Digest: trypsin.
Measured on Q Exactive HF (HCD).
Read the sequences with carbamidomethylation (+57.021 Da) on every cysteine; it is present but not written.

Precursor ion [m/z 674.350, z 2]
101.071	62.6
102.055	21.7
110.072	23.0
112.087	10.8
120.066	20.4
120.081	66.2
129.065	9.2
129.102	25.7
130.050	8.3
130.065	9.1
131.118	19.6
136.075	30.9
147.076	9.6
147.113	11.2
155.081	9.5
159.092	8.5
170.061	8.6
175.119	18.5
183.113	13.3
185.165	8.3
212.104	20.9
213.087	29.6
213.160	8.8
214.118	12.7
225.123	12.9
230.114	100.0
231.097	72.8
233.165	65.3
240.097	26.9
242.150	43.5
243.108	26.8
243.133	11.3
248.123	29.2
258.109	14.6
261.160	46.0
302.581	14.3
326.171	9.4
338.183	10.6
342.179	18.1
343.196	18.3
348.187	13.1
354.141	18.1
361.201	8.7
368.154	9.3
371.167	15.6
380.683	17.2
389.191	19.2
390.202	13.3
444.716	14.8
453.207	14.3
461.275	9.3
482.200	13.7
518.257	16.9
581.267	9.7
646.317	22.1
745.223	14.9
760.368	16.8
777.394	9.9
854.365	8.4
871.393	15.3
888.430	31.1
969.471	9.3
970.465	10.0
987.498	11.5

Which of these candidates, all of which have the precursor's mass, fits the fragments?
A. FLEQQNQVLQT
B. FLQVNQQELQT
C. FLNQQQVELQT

Answer: A, FLEQQNQVLQT. Per candidate, the matched b and y ions number 10 for A, 5 for B and 5 for C.

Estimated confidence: 99%
Interpreted peaks:
y2-H2O+: 230.11
y2-NH3+: 231.10
imm(F): 120.08
a2+: 233.17
imm(Q): 101.07
b2+: 261.16
internal LQ: 242.15
b7+: 888.43
y2+: 248.12
internal EQ-H2O: 240.10
internal QN: 243.11
b5+: 646.32
y1-H2O+: 102.06
y1+: 120.07
y3-H2O+: 343.20
internal NQV: 342.18
b4+: 518.26
b6+: 760.37
internal QQN: 371.17
b7-NH3+: 871.39
internal EQ: 258.11
b3+: 390.20
internal LE-H2O: 225.12
b8+: 987.50
internal LE: 243.13
b8-NH3+: 970.47
b8-H2O+: 969.47
internal VL: 213.16
y3+: 361.20
internal VL-CO: 185.17